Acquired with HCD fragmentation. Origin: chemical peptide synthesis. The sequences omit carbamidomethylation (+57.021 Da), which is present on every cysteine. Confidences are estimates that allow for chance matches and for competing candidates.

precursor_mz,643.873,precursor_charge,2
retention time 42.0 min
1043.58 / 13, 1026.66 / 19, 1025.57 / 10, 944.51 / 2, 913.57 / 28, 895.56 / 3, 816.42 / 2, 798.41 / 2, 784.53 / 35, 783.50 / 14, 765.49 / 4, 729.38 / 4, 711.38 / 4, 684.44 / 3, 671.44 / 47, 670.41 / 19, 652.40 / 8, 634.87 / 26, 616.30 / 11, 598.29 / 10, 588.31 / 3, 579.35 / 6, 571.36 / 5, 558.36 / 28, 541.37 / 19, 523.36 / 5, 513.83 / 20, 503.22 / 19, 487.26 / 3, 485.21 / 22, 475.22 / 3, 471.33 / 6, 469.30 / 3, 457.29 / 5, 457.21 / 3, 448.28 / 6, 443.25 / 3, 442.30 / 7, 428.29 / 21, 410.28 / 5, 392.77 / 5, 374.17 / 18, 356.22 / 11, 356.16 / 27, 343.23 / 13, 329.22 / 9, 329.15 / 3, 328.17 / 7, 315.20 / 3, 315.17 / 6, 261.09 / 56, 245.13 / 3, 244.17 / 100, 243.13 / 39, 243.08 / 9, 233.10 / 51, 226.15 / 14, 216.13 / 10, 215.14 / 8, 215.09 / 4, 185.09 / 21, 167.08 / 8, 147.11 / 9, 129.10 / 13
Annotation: y1 +K 147.11, y2 +P 244.17, y3 +V 343.23, y4 +K 471.33, y5 +S 558.36, y6 +L 671.44, y7 +I 784.53, y7++ 392.77, y8 +E 913.57, y8++ 457.29, y9 +L 1026.66, y9++ 513.83, y10++ +M 579.35, b2 +EM 261.09, b3 +L 374.17, b4 +E 503.22, b5 +I 616.30, b6 +L 729.38, b7 +S 816.42, b8 +K 944.51, b9 +V 1043.58, y1-H2O 129.10, y2-H2O 226.15, y8-H2O 895.56, y8-H2O++ 448.28, b2-H2O 243.08, b3-H2O 356.16, b4-H2O 485.21, b5-H2O 598.29, b6-H2O 711.38, b7-H2O 798.41, b9-H2O 1025.57, a2 233.10, a4 475.22, a5 588.31, precursor-H2O++ 634.87, int(LE-CO) 215.14, int(SK) 216.13, int(LE) 243.13, int(ML) 245.13, int(SKV) 315.20, int(LSK) 329.22, int(LEI) 356.22, int(LSKV) 428.29, int(ILSK) 442.30, int(EILS) 443.25, int(LEIL) 469.30, int(MLEI) 487.26
Possible sequences:
1. EMLEILSKVPK, probability 99%
Modified residues: none; Elemental formula: C58H103N13O17S; Calculated mass: 1285.7316 Da; Intensity explained: 85%; Backbone bonds with an ion: 10 of 10; Observed mass: 1285.731 Da; Order taken from the database: none